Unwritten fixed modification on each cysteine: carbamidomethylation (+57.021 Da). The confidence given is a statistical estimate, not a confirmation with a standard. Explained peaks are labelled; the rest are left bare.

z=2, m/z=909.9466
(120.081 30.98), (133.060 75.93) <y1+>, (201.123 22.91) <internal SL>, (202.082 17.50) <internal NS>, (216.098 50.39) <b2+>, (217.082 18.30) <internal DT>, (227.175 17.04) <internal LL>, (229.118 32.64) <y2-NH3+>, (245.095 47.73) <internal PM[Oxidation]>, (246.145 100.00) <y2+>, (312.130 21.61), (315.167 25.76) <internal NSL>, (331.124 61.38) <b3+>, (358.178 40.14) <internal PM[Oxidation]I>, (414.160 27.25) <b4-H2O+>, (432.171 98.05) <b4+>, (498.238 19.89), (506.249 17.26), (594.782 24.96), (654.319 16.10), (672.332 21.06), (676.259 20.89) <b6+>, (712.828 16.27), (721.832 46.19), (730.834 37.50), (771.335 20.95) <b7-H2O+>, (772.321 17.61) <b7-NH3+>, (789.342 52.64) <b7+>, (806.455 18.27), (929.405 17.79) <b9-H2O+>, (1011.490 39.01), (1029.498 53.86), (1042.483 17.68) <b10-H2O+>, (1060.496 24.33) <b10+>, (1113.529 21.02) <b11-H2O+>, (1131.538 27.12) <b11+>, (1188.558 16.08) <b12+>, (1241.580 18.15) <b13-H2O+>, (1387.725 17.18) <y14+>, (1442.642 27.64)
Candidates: {"TNDTPM[Oxidation]IGTLAGANSLLN": "90%", "TNDTP[Oxidation]MIGTLAGANSLLN": "5%"}
Localization is not certain.
Mods: oxidation on M6
Formula: C75H127N21O29S
Calculated mass: 1817.8829 Da
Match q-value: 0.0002
Protein: Glycinin G1 (GY1, P04776)
Protein positions: 436-453
Species: Glycine max
Termini: one end was not made by the enzyme

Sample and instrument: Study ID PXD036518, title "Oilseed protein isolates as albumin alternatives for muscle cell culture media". Experimental condition: organism: Glycine max; material: soybean protein isolate; extract: alkaline extraction, acid precipitation, soluble at pH 7.2, ultrafiltration 3 kDa. The protease used was trypsin. Recorded with HCD fragmentation (instrument: Orbitrap Exploris 480).